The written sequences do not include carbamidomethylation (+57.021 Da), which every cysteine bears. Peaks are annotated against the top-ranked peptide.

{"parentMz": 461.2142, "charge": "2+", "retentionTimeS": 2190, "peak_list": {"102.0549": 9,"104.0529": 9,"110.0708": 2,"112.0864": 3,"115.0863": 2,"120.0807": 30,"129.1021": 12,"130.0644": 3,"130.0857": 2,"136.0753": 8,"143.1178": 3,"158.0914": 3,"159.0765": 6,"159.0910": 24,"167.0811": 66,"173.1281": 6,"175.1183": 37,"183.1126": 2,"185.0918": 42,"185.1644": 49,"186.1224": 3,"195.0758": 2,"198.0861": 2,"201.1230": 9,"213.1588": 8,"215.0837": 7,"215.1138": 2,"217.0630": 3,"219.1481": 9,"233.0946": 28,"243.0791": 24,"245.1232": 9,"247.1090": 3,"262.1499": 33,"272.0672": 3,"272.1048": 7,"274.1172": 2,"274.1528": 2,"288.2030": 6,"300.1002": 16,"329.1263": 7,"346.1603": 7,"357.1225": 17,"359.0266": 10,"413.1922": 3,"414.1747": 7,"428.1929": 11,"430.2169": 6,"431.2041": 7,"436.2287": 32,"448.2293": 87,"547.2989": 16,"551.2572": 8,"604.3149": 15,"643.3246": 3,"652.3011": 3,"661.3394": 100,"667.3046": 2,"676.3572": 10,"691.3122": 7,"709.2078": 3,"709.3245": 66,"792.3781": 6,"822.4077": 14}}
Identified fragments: a1 102.0549; imm. M 104.0529; imm. R-NH3 112.0864; y1-NH3 158.0914; imm. W 159.0910; y1 175.1183; a2 233.0946; b2-H2O 243.0791; y2-NH3 245.1232; y2 262.1499; internal WS 274.1172; y4 2+ 274.1528; b3-H2O 300.1002; b4-H2O 357.1225; y3-H2O 430.2169; y3-NH3 431.2041; y3 448.2293; y4 547.2989; y5 604.3149; y6-H2O 643.3246; y6 661.3394; y7 792.3781
Peptide call: EMGGVWSR
Probability: 99%
Other possibilities: -
Theoretical neutral mass: 920.4174 Da
Error: -3.9 ppm
Intensity explained: 48%
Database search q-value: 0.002
Order not shown by the fragments: none

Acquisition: Digestion protease: trypsin. Instrument = Q Exactive.